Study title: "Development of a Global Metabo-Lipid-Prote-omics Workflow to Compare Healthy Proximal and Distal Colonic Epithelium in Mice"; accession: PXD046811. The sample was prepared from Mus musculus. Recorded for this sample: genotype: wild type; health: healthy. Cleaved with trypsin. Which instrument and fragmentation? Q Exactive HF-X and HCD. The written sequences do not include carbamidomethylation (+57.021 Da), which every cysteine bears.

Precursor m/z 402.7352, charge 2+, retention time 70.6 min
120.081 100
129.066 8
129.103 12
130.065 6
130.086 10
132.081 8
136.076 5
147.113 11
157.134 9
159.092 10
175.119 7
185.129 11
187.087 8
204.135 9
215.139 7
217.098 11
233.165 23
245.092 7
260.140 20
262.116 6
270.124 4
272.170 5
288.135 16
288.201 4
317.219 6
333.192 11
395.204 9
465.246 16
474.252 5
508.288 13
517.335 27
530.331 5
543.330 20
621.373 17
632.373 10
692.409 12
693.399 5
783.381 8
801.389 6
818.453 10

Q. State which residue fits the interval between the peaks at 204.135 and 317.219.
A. A residue mass of 113.084, that of leucine or isoleucine (L/I), matches the observed gap of 113.084.

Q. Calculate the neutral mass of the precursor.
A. From (m/z − 1.00728) × 2 we get 803.456 Da.

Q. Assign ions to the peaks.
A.
* 147.113 = y1 +K
* 204.135 = y2 +G
* 317.219 = y3 +L
* 517.335 = y5 +IS
* 288.135 = b2 +TW
* 129.103 = y1-H2O
* 130.086 = y1-NH3
* 270.124 = b2-H2O
* 260.140 = a2
* 159.092 = immonium W

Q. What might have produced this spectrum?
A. TWISLGK
P(correct): 95%

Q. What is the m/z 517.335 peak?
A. The peak at m/z 517.335 is y5: the last 5 residues (ISLGK), charge 1+.